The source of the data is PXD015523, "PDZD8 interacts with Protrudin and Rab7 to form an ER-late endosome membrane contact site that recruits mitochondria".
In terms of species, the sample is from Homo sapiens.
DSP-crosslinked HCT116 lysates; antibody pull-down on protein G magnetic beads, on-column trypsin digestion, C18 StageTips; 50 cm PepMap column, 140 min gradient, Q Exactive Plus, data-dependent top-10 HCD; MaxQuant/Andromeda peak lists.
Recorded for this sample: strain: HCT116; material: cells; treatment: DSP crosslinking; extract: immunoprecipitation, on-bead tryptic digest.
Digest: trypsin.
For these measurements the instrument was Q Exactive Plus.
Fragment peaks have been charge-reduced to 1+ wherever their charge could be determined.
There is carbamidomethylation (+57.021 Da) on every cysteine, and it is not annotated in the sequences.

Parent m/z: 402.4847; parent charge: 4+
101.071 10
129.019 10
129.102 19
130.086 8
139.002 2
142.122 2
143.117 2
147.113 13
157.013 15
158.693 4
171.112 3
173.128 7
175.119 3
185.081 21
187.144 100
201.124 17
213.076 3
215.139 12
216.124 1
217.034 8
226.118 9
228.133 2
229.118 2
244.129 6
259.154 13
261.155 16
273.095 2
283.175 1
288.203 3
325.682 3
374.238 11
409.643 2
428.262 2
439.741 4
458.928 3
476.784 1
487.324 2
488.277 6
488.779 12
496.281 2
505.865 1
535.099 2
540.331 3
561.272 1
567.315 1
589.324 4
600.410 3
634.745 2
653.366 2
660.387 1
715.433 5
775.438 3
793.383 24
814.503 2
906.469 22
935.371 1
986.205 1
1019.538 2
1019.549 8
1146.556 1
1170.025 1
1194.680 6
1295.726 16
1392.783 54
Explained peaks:
| m/z | ion |
|---|---|
| 147.113 | y1 |
| 261.155 | y2 |
| 374.238 | y3 |
| 487.324 | y4 |
| 600.410 | y5 |
| 715.433 | y6 |
| 814.503 | y7 |
| 540.331 | y9²⁺ |
| 1194.680 | y10 |
| 1295.726 | y11 |
| 1392.783 | y12 |
| 215.139 | b2 |
| 129.102 | y1-H2O |
| 130.086 | y1-NH3 |
| 244.129 | y2-NH3 |
| 187.144 | a2 |
| 201.124 | internal DL-CO |
| 228.133 | internal IN |
| 229.118 | internal DL |
Likeliest peptide: TIPTDKHVDLLINK (99%)
PTMs: none; Calculated monoisotopic mass: 1605.9090 Da; Share of listed intensity explained: 56%; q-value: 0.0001; Source protein: Sterol carrier protein 2 (SCP2, P22307); Position in protein: 137-150; Measured neutral mass: 1605.910 Da